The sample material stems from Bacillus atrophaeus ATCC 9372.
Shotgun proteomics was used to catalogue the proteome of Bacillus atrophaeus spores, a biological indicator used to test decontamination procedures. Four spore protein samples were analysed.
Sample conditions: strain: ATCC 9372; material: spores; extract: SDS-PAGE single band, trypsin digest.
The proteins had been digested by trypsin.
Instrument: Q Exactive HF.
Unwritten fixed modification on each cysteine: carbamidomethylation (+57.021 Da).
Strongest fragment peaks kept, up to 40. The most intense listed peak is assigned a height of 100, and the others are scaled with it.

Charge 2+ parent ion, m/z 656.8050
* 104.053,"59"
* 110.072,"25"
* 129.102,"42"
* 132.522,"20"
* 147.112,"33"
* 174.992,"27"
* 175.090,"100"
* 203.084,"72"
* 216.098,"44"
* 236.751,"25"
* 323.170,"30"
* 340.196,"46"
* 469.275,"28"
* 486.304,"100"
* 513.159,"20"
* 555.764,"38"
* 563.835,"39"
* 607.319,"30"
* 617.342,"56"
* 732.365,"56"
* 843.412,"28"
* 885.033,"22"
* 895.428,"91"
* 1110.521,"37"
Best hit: MASQYDMPNKK (prob. 99%)
Modifications: none
Theoretical neutral mass: 1311.5951 Da
Error: +0.2 ppm
Matched intensity: 75%
Backbone bonds with an ion: 6 of 10
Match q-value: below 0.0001
Protein match: DUF3918 domain-containing protein (BATR1942_11450, A0ABN3ZAP9)
Stretches of unproven order: M1-A2, S3-Q4, P8-K10
Interpreted peaks: 104.05 [immonium M], 129.10 [y1-H2O], 147.11 [y1], 175.09 [a2], 203.08 [b2], 216.10 [int. SQ], 340.20 [int. PNK], 469.28 [y4-NH3], 486.30 [y4], 555.76 [y9++], 617.34 [y5], 732.37 [y6], 895.43 [y7], 1110.52 [y9]